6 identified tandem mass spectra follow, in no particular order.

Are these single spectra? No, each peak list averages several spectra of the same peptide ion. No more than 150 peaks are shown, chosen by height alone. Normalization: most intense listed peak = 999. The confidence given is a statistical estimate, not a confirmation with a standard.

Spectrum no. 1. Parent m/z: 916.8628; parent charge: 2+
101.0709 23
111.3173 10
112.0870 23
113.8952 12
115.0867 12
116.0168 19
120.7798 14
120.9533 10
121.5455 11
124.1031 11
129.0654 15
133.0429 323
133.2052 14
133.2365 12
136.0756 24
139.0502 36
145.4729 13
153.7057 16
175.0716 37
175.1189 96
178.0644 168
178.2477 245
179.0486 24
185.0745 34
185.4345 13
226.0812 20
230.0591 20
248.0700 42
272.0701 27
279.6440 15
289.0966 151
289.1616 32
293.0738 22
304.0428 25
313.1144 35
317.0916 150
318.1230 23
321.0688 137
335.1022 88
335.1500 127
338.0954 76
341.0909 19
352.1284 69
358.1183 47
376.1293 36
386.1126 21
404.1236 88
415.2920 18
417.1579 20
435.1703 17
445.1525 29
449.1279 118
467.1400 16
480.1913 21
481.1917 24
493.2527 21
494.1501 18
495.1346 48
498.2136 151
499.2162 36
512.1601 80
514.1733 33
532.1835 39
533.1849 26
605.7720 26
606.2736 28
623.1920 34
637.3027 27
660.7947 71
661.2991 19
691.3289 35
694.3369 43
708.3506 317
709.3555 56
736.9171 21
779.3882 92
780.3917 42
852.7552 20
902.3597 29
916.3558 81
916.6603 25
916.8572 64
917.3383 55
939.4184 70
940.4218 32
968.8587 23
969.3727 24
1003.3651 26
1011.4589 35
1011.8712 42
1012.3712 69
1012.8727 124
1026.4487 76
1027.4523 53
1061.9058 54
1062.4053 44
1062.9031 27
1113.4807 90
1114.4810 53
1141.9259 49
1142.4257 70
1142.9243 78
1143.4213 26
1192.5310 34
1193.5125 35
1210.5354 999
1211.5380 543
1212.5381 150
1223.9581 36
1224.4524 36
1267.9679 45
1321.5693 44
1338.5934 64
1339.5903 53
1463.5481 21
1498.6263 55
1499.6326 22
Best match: SSC(+57.02)C(+57.02)QPSSC(+57.02)APIYC(+57.02)R, 0.99
Mods: carbamidomethylation on C3, carbamidomethylation on C4, carbamidomethylation on C9 and carbamidomethylation on C14
Residues whose order the peaks leave open: P11-I12
Fragment assignments:
101.0709 imm(Q)
112.0870 imm(R-NH3)
133.0429 imm(C(cam))
136.0756 imm(Y)
175.0716 b2
175.1189 y1
230.0591 internal-SC(+57.02)-H2O
248.0700 internal-SC(+57.02)
289.0966 internal-C(+57.02)Q
293.0738 internal-C(+57.02)C(+57.02)-CO
317.0916 b3-H2O
318.1230 y2-NH3
321.0688 internal-C(+57.02)C(+57.02)
335.1022 b3
335.1500 y2
449.1279 internal-C(+57.02)C(+57.02)Q
467.1400 a4
481.1917 y3-NH3
495.1346 b4
498.2136 y3
499.2162 y3 isotope
605.7720 y10^2+
606.2736 y10^2+ isotope
623.1920 b5
660.7947 y11-H2O^2+
661.2991 y11-H2O^2+ isotope
691.3289 y5-NH3
708.3506 y5
709.3555 y5 isotope
779.3882 y6
780.3917 y6 isotope
916.8572 prec^2+
939.4184 y7
940.4218 y7 isotope
1026.4487 y8
1027.4523 y8 isotope
1113.4807 y9
1114.4810 y9 isotope
1192.5310 y10-H2O
1193.5125 y10-NH3
1210.5354 y10
1211.5380 y10 isotope
1212.5381 y10 2nd isotope
1321.5693 y11-NH3
1338.5934 y11
1339.5903 y11 isotope

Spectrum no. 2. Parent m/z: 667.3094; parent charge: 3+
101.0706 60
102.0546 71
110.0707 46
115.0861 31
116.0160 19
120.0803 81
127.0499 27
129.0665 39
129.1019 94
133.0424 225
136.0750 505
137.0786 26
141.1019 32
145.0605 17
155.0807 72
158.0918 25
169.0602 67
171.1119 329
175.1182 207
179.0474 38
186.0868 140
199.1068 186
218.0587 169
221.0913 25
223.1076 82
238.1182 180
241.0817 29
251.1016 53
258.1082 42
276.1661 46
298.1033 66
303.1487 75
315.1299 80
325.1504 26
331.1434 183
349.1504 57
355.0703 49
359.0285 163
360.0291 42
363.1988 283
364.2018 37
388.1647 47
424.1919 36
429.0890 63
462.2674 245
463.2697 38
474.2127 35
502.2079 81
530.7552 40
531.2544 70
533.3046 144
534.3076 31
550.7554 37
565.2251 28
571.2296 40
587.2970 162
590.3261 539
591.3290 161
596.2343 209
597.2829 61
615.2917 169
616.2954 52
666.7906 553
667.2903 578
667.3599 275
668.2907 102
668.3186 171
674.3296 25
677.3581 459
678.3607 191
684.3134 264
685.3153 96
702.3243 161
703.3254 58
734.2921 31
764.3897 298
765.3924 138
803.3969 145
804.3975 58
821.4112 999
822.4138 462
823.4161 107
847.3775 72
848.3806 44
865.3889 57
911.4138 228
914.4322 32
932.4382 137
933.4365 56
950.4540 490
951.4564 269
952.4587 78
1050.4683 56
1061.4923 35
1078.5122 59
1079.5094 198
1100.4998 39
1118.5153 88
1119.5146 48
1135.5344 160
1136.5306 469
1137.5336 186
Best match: C(+57.02)GIGGGISYGQEGSSGAVSTR, 0.99
Mods: carbamidomethylation on C1
Residues whose order the peaks leave open: C1-G2
Fragment assignments:
101.0706 imm(Q)
102.0546 imm(E)
127.0499 internal-GS-H2O
129.0665 internal-GA
133.0424 a1
136.0750 imm(Y)
137.0786 imm(Y) isotope
145.0605 internal-GS
158.0918 y1-NH3
171.1119 internal-GI
175.1182 y1
186.0868 internal-GQ
218.0587 b2
221.0913 internal-YG
223.1076 internal-SY-CO
251.1016 internal-SY
258.1082 internal-QE
276.1661 y2
303.1487 a3
315.1299 internal-GQE
331.1434 b3
349.1504 internal-YGQ
363.1988 y3
364.2018 y3 isotope
388.1647 b4
462.2674 y4
463.2697 y4 isotope
474.2127 a6
502.2079 b6
530.7552 y11-H2O^2+
533.3046 y5
534.3076 y5 isotope
587.2970 a7
590.3261 y6
591.3290 y6 isotope
597.2829 b7-H2O
615.2917 b7
616.2954 b7 isotope
674.3296 a8
677.3581 y7
678.3607 y7 isotope
684.3134 b8-H2O
685.3153 b8-H2O isotope
702.3243 b8
703.3254 b8 isotope
764.3897 y8
765.3924 y8 isotope
803.3969 y9-H2O
804.3975 y9-H2O isotope
821.4112 y9
822.4138 y9 isotope
823.4161 y9 2nd isotope
847.3775 b9-H2O
848.3806 b9-H2O isotope
865.3889 b9
932.4382 y10-H2O
933.4365 y10-H2O isotope
950.4540 y10
951.4564 y10 isotope
952.4587 y10 2nd isotope
1050.4683 b11
1061.4923 y11-NH3
1078.5122 y11
1118.5153 y12-NH3
1119.5146 y12-NH3 isotope
1135.5344 y12

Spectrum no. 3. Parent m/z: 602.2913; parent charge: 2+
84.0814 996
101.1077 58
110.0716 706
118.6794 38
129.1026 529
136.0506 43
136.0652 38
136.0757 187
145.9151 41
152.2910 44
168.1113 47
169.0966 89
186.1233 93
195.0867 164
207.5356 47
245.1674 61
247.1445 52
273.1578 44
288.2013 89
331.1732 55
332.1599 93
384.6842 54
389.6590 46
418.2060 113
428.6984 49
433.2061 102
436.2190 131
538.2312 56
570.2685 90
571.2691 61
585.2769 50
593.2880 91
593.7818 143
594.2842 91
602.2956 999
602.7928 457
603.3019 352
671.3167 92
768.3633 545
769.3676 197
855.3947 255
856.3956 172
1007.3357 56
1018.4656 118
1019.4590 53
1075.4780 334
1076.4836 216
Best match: KGYSPTHREE, 0.99
Mods: none
Residues whose order the peaks leave open: R8-E10
Fragment assignments:
84.0814 imm(K-NH3)
101.1077 a1
110.0716 imm(H)
136.0757 imm(Y)
168.1113 b2-H2O
169.0966 b2-NH3
186.1233 b2
331.1732 b3-H2O
332.1599 b3-NH3
384.6842 y6^2+
418.2060 b4-H2O
433.2061 y3
436.2190 b4
570.2685 y4
571.2691 y4 isotope
593.2880 prec-H2O^2+
593.7818 prec-NH3^2+
594.2842 prec-NH3^2+ isotope
602.2956 prec^2+
602.7928 prec^2+ isotope
603.3019 prec^2+ 2nd isotope
671.3167 y5
768.3633 y6
769.3676 y6 isotope
855.3947 y7
856.3956 y7 isotope
1018.4656 y8
1019.4590 y8 isotope
1075.4780 y9
1076.4836 y9 isotope

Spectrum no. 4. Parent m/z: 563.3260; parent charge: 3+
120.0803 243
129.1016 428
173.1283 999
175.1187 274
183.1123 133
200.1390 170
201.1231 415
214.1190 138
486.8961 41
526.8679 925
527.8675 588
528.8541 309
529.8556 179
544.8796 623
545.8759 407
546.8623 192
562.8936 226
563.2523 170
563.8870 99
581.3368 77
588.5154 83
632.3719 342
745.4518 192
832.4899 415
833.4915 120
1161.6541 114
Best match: RELMKTPSISKKNR, 0.90 or SLVNLGGSKSISISVAR, 0.05
The fragments do not clearly separate these candidates.
Mods: none
Residues whose order the peaks leave open: R1-P7, S10-N13
Fragment assignments (top candidate):
175.1187 y1
632.3719 y5
745.4518 y6
832.4899 y7
833.4915 y7 isotope

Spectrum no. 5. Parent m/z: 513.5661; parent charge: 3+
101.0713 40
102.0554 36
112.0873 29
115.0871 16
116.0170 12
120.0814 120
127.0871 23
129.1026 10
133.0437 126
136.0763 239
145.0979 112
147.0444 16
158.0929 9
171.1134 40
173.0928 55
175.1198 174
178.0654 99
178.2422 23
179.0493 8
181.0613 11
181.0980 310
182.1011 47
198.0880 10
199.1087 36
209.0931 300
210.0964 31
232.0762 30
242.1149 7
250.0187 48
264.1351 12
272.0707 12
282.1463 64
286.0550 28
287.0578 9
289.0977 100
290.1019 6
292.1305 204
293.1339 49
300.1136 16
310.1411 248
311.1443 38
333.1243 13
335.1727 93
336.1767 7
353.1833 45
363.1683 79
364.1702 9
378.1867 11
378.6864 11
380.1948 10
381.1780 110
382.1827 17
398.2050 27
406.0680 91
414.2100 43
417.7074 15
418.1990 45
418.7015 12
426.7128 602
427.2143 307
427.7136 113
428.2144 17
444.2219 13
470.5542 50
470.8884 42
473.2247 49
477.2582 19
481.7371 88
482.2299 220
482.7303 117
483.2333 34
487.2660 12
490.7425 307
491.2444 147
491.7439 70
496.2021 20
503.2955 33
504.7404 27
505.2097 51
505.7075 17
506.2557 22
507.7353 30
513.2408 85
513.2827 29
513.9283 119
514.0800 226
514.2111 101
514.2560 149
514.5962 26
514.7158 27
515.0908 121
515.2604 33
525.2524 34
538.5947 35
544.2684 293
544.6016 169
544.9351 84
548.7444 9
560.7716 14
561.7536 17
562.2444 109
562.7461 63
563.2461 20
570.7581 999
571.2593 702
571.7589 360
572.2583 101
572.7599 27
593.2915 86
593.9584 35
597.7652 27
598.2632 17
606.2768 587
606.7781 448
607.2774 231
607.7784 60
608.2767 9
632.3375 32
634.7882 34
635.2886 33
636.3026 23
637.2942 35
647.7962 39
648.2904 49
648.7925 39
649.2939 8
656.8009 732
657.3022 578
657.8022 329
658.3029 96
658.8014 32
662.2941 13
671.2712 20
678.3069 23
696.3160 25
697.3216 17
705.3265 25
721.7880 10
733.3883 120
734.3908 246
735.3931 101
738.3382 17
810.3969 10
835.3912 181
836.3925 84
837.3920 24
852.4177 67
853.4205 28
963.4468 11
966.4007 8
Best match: EPTAC(+57.02)QPTC(+57.02)YRR, 0.99
Mods: carbamidomethylation on C5 and carbamidomethylation on C9
Residues whose order the peaks leave open: T8-R11
Fragment assignments:
101.0713 imm(Q)
102.0554 a1
112.0873 imm(R-NH3)
133.0437 imm(C(cam))
136.0763 imm(Y)
145.0979 internal-TA-CO
158.0929 y1-NH3
173.0928 internal-TA
175.1198 y1
199.1087 a2
209.0931 b2-H2O
210.0964 b2-H2O isotope
232.0762 internal-AC(+57.02)
289.0977 internal-C(+57.02)Q
290.1019 internal-C(+57.02)Q isotope
310.1411 b3-H2O
311.1443 b3-H2O isotope
333.1243 internal-TAC(+57.02)
378.1867 y5^2+
378.6864 y5^2+ isotope
381.1780 b4-H2O
382.1827 b4-H2O isotope
417.7074 y6-H2O^2+
418.1990 y6-NH3^2+
418.7015 y6-NH3^2+ isotope
426.7128 y6^2+
427.2143 y6^2+ isotope
427.7136 y6^2+ 2nd isotope
428.2144 y6^2+ 3rd isotope
470.5542 y11^3+
470.8884 y11^3+ isotope
477.2582 y3-NH3
481.7371 y7-H2O^2+
482.2299 y7-NH3^2+
482.7303 y7-NH3^2+ isotope
483.2333 y7-NH3^2+ 2nd isotope
490.7425 y7^2+
491.2444 y7^2+ isotope
491.7439 y7^2+ 2nd isotope
561.7536 y8-H2O^2+
562.2444 y8-NH3^2+
562.7461 y8-NH3^2+ isotope
563.2461 y8-NH3^2+ 2nd isotope
570.7581 y8^2+
571.2593 y8^2+ isotope
571.7589 y8^2+ 2nd isotope
572.2583 y8^2+ 3rd isotope
597.7652 y9-NH3^2+
598.2632 y9-NH3^2+ isotope
606.2768 y9^2+
606.7781 y9^2+ isotope
607.2774 y9^2+ 2nd isotope
607.7784 y9^2+ 3rd isotope
636.3026 y4-H2O
637.2942 y4-NH3
647.7962 y10-H2O^2+
648.2904 y10-NH3^2+
648.7925 y10-NH3^2+ isotope
649.2939 y10-NH3^2+ 2nd isotope
656.8009 y10^2+
657.3022 y10^2+ isotope
657.8022 y10^2+ 2nd isotope
658.3029 y10^2+ 3rd isotope
678.3069 internal-PTC(+57.02)YR
696.3160 y11-H2O^2+
705.3265 y11^2+
738.3382 y5-NH3
835.3912 y6-NH3
836.3925 y6-NH3 isotope
837.3920 y6-NH3 2nd isotope
852.4177 y6
853.4205 y6 isotope
963.4468 y7-NH3

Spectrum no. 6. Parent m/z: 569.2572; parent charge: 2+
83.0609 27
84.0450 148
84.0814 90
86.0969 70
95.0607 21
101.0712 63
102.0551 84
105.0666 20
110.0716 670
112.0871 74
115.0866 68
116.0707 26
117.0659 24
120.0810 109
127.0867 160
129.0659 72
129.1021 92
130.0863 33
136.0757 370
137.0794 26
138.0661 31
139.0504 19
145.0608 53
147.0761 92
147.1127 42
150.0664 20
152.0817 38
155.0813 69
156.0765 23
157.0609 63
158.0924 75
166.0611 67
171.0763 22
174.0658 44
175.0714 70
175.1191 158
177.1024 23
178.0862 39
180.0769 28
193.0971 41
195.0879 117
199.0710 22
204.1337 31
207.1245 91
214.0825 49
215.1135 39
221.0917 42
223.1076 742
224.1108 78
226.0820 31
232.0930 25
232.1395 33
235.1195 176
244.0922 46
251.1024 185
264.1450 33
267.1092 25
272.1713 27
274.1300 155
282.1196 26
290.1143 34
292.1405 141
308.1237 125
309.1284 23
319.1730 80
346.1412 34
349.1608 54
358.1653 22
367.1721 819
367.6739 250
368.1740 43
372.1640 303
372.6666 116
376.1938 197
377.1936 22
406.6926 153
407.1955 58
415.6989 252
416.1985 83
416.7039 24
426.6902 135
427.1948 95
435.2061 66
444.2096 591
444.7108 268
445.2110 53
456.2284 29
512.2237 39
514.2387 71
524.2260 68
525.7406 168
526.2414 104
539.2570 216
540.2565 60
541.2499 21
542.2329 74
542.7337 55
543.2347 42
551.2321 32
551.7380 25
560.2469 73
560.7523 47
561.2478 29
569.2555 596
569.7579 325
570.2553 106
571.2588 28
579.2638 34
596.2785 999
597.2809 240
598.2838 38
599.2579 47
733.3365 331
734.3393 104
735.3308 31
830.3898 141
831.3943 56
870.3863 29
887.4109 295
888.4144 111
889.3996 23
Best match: SYGPHGYGSGR, 0.99
Mods: none
Residues whose order the peaks leave open: none
Fragment assignments:
110.0716 imm(H)
112.0871 imm(R-NH3)
117.0659 internal-GS-CO
127.0867 internal-GP-CO
136.0757 imm(Y)
137.0794 imm(Y) isotope
145.0608 internal-GS
155.0813 internal-GP
158.0924 y1-NH3
175.1191 y1
193.0971 internal-YG-CO
195.0879 internal-HG
207.1245 internal-PH-CO
215.1135 y2-NH3
221.0917 internal-YG
223.1076 a2
224.1108 a2 isotope
232.1395 y2
235.1195 internal-PH
251.1024 b2
290.1143 b3-H2O
292.1405 internal-GPH
308.1237 b3
309.1284 b3 isotope
319.1730 y3
349.1608 internal-GPHG
358.1653 y7-H2O^2+
367.1721 y7^2+
367.6739 y7^2+ isotope
368.1740 y7^2+ 2nd isotope
376.1938 y4
377.1936 y4 isotope
406.6926 y8-H2O^2+
407.1955 y8-H2O^2+ isotope
415.6989 y8^2+
416.1985 y8^2+ isotope
416.7039 y8^2+ 2nd isotope
435.2061 y9-H2O^2+
444.2096 y9^2+
444.7108 y9^2+ isotope
445.2110 y9^2+ 2nd isotope
512.2237 internal-PHGYG
514.2387 a5
524.2260 b5-H2O
525.7406 y10^2+
526.2414 y10^2+ isotope
539.2570 y5
540.2565 y5 isotope
542.2329 b5
543.2347 b5 isotope
560.2469 prec-H2O^2+
560.7523 prec-H2O^2+ isotope
561.2478 prec-H2O^2+ 2nd isotope
569.2555 prec^2+
569.7579 prec^2+ isotope
570.2553 prec^2+ 2nd isotope
571.2588 a6
596.2785 y6
597.2809 y6 isotope
598.2838 y6 2nd isotope
599.2579 b6
733.3365 y7
734.3393 y7 isotope
735.3308 y7 2nd isotope
830.3898 y8
831.3943 y8 isotope
870.3863 y9-NH3
887.4109 y9
888.4144 y9 isotope

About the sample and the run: The sample comes from Homo sapiens. Note that fragmentation was by HCD.